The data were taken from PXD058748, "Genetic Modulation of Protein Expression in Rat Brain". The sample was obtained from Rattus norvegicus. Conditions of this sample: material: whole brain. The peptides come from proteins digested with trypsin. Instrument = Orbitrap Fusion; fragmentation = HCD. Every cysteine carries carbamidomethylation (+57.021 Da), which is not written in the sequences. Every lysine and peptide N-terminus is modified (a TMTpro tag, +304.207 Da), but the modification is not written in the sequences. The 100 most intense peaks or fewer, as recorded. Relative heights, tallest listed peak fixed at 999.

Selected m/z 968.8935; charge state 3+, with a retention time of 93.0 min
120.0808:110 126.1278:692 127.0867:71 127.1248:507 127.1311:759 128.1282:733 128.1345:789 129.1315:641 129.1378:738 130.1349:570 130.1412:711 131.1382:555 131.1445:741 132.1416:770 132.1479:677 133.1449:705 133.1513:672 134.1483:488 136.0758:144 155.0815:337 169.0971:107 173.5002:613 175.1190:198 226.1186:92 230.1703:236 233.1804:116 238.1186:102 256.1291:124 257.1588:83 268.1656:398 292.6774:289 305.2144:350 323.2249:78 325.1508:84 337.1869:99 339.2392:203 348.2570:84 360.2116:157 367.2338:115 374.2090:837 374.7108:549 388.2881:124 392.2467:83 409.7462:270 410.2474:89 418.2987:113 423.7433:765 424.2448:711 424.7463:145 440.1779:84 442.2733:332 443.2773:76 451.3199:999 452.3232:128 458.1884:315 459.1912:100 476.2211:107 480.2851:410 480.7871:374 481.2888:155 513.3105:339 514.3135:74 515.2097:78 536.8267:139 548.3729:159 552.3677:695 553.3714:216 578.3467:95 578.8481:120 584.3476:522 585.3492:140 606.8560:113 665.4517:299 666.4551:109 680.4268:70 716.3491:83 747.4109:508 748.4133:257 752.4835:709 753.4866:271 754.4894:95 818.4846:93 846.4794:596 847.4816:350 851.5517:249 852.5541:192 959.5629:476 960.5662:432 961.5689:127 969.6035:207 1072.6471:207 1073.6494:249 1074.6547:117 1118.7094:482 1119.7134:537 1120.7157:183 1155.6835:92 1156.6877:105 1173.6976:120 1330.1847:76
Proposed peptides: {"HAAYVLLTGPASSDVPGLVSLTK": 0.99}
Mods: only the fixed ones; Formula: C120[13C]14H220N28[15N]4O38; Theoretical neutral mass: 2903.6617 Da; Mass error: -1.1 ppm; Intensity explained: 89%; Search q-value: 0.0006; Measured neutral mass: 2903.659 Da; Residues whose order the peaks leave open: G9-V15, P16-L18
Fragment annotation:
y1 451.3199
y2 552.3677
y3 665.4517
y4 752.4835
y5 851.5517
y8 1118.7094
b1 442.2733
b2 513.3105
b2(2+) 257.1588
b3 584.3476
b3(2+) 292.6774
b4 747.4109
b4(2+) 374.2090
b5 846.4794
b5(2+) 423.7433
b6 959.5629
b6(2+) 480.2851
b7 1072.6471
b7(2+) 536.8267
b8 1173.6976
b8-H2O 1155.6835
b8-H2O(2+) 578.3467
b9-H2O(2+) 606.8560
a5 818.4846
GP-CO internal 127.0867
GP internal 155.0815
PA internal 169.0971
GPA internal 226.1186
TGP-H2O internal 238.1186
TGP internal 256.1291
PGL internal 268.1656
VPGL internal 367.2338
PASSD internal 458.1884
imm(Y) 136.0758
tag ion 305.2144
reporter ion 126.1278
reporter ion 127.1248
reporter ion 127.1311
reporter ion 128.1282
reporter ion 128.1345
reporter ion 129.1315
reporter ion 129.1378
reporter ion 130.1349
reporter ion 130.1412
reporter ion 131.1382
reporter ion 131.1445
reporter ion 132.1416
reporter ion 132.1479
reporter ion 133.1449
reporter ion 133.1513
reporter ion 134.1483
b4(2+) isotope 374.7108
b5(2+) isotope 424.2448
b5(2+) 2nd isotope 424.7463
b1 isotope 443.2773
y1 isotope 452.3232
PASSD internal isotope 459.1912
b6(2+) isotope 480.7871
b6(2+) 2nd isotope 481.2888
b2 isotope 514.3135
y2 isotope 553.3714
b8-H2O(2+) isotope 578.8481
b3 isotope 585.3492
y3 isotope 666.4551
b4 isotope 748.4133
y4 isotope 753.4866
y4 2nd isotope 754.4894
b5 isotope 847.4816
y5 isotope 852.5541
b6 isotope 960.5662
b6 2nd isotope 961.5689
b7 isotope 1073.6494
b7 2nd isotope 1074.6547
y8 isotope 1119.7134
y8 2nd isotope 1120.7157
b8-H2O isotope 1156.6877